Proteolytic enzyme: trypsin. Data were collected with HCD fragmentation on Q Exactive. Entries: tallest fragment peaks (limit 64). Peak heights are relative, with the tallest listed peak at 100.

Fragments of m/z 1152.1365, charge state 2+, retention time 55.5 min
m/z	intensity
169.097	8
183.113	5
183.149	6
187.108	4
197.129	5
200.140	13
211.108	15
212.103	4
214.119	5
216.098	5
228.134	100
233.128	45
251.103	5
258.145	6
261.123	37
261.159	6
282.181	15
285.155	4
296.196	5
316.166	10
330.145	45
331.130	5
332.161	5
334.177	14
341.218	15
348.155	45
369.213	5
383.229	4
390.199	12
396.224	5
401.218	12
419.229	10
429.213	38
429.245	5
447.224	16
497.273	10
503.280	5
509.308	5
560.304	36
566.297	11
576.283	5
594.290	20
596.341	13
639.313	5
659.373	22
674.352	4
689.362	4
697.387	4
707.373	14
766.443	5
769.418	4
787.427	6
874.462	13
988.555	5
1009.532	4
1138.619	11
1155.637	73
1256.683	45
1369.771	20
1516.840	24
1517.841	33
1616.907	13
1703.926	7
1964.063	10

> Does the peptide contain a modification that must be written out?
Negative.

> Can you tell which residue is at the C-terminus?
Lysine (K).

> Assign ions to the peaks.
[(228.134, "b(2)"), (1155.637, "y(11)"), (233.128, "int. PY-CO"), (1256.683, "y(12)"), (348.155, "int. PYS"), (330.145, "int. PYS-H2O"), (261.123, "int. PY"), (560.304, "y(5)"), (1517.841, "b(14) isotope"), (1516.840, "b(14)"), (659.373, "y(6)"), (594.290, "int. PYSVF"), (1369.771, "y(13)"), (447.224, "int. PYSV"), (282.181, "int. PAL"), (211.108, "b(2)-NH3"), (341.218, "b(3)"), (334.177, "int. SVF"), (707.373, "int. PYSVFI"), (874.462, "y(8)"), (200.140, "a(2)"), (596.341, "int. PALSQV"), (390.199, "y(3)"), (1138.619, "y(11)-NH3"), (497.273, "int. PALSQ"), (316.166, "int. SVF-H2O"), (169.097, "int. PA"), (787.427, "b(7)"), (261.159, "int. FI"), (258.145, "y(2)-H2O"), (251.103, "int. YS"), (369.213, "int. PALS"), (503.280, "y(4)"), (216.098, "int. SQ"), (285.155, "int. QVG"), (383.229, "int. ITPA"), (769.418, "b(7)-H2O"), (187.108, "int. SV")]

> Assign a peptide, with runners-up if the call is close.
INIPYSVFITPALSQVGLNEK - firm

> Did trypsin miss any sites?
No missed sites.

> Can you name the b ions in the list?
b2, b3, b7 and b14.

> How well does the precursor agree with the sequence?
The expected m/z is 1152.1359, making the error +0.5 ppm.

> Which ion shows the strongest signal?
The annotation at m/z 228.134 is b(2), which stands for the first 2 residues (IN), charge 1+.